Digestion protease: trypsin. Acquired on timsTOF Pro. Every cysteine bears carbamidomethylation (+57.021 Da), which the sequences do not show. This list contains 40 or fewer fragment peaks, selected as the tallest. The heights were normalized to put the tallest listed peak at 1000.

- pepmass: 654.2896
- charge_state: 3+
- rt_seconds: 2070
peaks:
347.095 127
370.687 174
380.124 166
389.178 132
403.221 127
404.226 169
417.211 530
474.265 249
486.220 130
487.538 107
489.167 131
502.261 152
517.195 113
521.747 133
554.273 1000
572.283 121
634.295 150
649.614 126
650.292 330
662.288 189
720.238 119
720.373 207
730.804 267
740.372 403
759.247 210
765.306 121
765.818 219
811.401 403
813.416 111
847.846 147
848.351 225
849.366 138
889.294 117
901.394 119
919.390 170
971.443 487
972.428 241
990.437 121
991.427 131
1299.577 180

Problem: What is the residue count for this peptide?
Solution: Length: 19 residues.

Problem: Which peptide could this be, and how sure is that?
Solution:
1. PGLYACGEAACASVHGANR | 0.99

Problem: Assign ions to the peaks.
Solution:
370.687 y7^2
417.211 y4
474.265 a5
486.220 y9^2
502.261 b5
521.747 y10^2
554.273 y5
634.295 a6
650.292 y13^2
662.288 b6
740.372 y7
765.818 y15^2
811.401 y8
848.351 b8
901.394 b9-18
919.390 b9
971.443 y9
972.428 b10-18
990.437 b10
1299.577 y13

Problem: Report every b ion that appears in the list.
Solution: b5, b6, b8, b9 and b10.

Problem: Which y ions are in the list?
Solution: y4, y5, y7, y8, y9, y10, y13 and y15.

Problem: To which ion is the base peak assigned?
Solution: m/z 554.273 is labelled y5, which refers to the last 5 residues (HGANR), charge 1+.

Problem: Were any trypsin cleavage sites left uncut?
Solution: The peptide contains none.